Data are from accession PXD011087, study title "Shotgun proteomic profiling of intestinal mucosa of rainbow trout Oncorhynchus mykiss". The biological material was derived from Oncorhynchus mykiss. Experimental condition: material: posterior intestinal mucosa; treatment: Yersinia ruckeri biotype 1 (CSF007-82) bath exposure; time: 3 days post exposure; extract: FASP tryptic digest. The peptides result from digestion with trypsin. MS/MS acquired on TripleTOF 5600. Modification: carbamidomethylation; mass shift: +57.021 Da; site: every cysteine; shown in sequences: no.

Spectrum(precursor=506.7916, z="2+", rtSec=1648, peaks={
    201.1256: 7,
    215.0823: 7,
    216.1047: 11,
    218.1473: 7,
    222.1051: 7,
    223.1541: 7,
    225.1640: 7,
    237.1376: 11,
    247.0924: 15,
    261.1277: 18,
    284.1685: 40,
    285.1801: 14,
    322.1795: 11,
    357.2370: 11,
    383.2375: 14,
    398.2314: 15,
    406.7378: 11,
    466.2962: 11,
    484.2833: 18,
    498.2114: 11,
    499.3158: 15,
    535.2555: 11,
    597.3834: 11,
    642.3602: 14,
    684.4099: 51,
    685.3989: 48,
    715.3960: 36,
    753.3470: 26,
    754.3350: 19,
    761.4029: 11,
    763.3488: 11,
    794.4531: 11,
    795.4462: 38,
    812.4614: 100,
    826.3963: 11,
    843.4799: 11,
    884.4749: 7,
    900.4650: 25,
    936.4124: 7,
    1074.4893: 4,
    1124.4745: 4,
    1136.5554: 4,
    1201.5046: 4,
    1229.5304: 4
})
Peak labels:
b2: 201.1256
internal-VH: 237.1376
y2: 284.1685
y3: 383.2375
y7++: 406.7378
y4: 484.2833
y5: 597.3834
y6: 684.4099
y7-H2O: 794.4531
y7-NH3: 795.4462
y7: 812.4614
First choice: SIQSLTVHK
Posterior probability: 0.99
Mods: none | Elemental formula: C44H77N13O14 | Calculated monoisotopic mass: 1011.5713 Da | Precursor mass error: -2.6 ppm | Bonds covered: 6 of 8 | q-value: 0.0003 | Observed mass: 1011.569 Da | Stretches of unproven order: S1-I2, H8-K9